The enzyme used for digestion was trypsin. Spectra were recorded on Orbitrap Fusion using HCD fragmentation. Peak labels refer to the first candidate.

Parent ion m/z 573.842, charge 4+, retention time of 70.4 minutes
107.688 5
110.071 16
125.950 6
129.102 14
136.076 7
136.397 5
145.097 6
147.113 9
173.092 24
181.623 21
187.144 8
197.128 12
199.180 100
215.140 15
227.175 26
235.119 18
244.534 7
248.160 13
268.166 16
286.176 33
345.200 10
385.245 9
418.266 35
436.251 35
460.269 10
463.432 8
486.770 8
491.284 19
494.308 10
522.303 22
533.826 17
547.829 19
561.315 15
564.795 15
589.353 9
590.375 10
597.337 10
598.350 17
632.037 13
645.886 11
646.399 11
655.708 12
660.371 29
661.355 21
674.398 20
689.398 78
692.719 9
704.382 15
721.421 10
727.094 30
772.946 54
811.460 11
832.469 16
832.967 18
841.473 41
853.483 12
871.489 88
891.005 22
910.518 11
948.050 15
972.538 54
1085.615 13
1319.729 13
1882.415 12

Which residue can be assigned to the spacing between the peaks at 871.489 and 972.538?
A residue mass of 101.048, that of threonine (T), matches the observed gap of 101.049.

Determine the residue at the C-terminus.
Lysine, written K.

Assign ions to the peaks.
immonium H 110.071; y1-H2O 129.102; int. TA-CO 145.097; y1 147.113; int. TA 173.092; int. LT-CO 187.144; int. LT-H2O 197.128; a2 199.180; int. LT 215.140; b2 227.175; int. HP 235.119; y2 248.160; int. LTA-H2O 268.166; int. LTA 286.176; int. TALV 385.245; y4 418.266; y8++ 436.251; int. HPKP 460.269; y9++ 486.770; y15+++ 561.315; y17+++ 632.037; y18+++ 655.708; y12++ 660.371; y6 661.355; int. PKPHIT 674.398; y19+++ 689.398; y20+++ 727.094; y14++ 772.946; y15-H2O++ 832.469; y15-NH3++ 832.967; y15++ 841.473; y8-H2O 853.483; y8 871.489; y16++ 891.005; y9 972.538; y10 1085.615; y12 1319.729

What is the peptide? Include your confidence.
ILTALVHPKPHITPLQDGLTK
Est. probability: 99%

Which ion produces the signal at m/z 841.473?
Peak at m/z 841.473, assigned y15++: the last 15 residues (HPKPHITPLQDGLTK), charge 2+.

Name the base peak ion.
m/z: 199.180 | Ion: a2 | Description: the first 2 residues (IL), charge 1+, minus CO